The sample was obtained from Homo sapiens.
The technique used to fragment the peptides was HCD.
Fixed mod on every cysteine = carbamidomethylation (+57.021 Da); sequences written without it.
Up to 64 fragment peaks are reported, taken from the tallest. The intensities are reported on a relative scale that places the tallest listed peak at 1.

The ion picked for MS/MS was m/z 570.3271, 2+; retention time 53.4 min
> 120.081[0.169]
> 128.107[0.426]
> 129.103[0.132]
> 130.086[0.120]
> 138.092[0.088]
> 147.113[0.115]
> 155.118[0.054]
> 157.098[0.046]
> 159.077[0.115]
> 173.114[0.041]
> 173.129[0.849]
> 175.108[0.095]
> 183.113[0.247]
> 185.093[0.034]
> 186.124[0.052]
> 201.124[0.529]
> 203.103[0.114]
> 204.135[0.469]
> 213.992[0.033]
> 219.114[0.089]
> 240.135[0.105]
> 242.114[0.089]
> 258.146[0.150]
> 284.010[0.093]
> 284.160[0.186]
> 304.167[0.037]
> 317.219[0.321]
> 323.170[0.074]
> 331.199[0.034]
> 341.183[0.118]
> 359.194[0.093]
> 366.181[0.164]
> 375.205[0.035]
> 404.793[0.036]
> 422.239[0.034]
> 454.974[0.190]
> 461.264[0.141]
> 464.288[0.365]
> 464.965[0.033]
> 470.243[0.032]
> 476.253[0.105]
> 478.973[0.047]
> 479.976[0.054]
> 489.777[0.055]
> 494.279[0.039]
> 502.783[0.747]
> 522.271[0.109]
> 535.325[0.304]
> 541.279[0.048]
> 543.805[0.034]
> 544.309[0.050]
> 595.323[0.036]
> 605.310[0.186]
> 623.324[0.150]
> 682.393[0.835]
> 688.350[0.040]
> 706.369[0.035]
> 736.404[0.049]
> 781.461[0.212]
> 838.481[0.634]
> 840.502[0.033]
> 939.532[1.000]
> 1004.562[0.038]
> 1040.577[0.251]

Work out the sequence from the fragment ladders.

The 2+ precursor ion, m/z 570.3271, has neutral mass 1138.640 Da.

y ladder, starting at 19.018 for water plus a proton, read from the C-terminus:
y1 147.113: +128.095 = K
y2 204.135: +57.022 = G
y3 317.219: +113.084 = L/I
y4 464.288: +147.069 = F
y5 535.325: +71.037 = A
y6 682.393: +147.068 = F
y7 781.461: +99.068 = V
y8 838.481: +57.020 = G
y9 939.532: +101.051 = T
y10 1040.577: +101.045 = T
What remains between the final y ion and the whole peptide (MH+)? 99.07 = V

With a proton (1.007) as the starting point, the b ladder from the N-terminus reads:
b2 201.124: +200.117 = possibly L/I + S, or T + V (order not shown)
b4 359.194: +158.070 = possibly A + S, or G + T (order not shown)

With a calculated mass of 1138.639 Da, VTTGVFAFIGK is the matched peptide. These steps cannot tell L from I.

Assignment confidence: confident
Fragment ions:
  147.113 y1
  204.135 y2
  317.219 y3
  464.288 y4
  535.325 y5
  682.393 y6
  781.461 y7
  838.481 y8
  939.532 y9
  1040.577 y10
  201.124 b2
  359.194 b4
  129.103 y1-H2O
  130.086 y1-NH3
  186.124 y2-H2O
  461.264 y9-H2O(2+)
  183.113 b2-H2O
  284.160 b3-H2O
  341.183 b4-H2O
  173.129 a2
  331.199 a4
  157.098 int GV
  159.077 int TG
  175.108 int TT-CO
  185.093 int TT-H2O
  203.103 int TT
  219.114 int FA
  240.135 int TGV-H2O
  258.146 int TGV
  304.167 int GVF
  366.181 int FAF
  375.205 int GVFA
  120.081 imm. F